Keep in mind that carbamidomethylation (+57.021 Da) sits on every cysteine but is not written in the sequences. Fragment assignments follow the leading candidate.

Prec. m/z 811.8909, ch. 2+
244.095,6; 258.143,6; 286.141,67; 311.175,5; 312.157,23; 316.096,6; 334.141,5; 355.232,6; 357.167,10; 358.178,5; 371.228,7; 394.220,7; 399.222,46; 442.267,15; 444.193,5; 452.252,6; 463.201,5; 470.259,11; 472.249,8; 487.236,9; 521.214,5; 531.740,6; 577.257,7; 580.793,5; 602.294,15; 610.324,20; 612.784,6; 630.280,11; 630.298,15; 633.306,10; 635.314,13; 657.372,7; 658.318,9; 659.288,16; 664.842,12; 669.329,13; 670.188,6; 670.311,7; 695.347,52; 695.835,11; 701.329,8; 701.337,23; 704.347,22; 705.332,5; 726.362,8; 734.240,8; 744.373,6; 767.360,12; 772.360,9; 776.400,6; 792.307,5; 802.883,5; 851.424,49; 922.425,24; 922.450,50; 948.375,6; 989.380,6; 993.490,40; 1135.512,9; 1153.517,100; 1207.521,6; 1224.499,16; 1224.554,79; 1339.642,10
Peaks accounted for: 1153.517 (y10), 1224.554 (y11), 286.141 (b3), 922.450 (y8), 851.424 (y7), 399.222 (b4), 993.490 (y9), 704.347 (y6), 442.267 (a5), 602.294 (a6), 630.298 (b6), 669.329 (y12(2+)), 470.259 (b5), 633.306 (y5), 772.360 (b8), 1135.512 (y10-18), 701.329 (b7), 577.257 (y10(2+)), 371.228 (y3-18), 258.143 (a3), 744.373 (a8), 355.232 (int. GLIA), 452.252 (b5-18), 612.784 (y11(2+)), 1207.521 (y11-17), 802.883 (precursor-18(2+)), 334.141 (int. FAD)
Plausible peptides:
1) DGLIACAAFADEEIK, 0.99
Chemical formula: C70H111N17O25S
Error: +0.9 ppm
Share of listed intensity explained: 61%
Cleavages seen: 8 of 14
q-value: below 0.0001
Protein match: Probable transaldolase (tal, B8H6D3)
Location: 89-103
Taxon: Caulobacter vibrioides

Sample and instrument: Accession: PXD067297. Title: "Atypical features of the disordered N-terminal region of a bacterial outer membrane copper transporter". Species: Caulobacter vibrioides NA1000. Protease for the digest: trypsin. MS instrument: timsTOF Pro.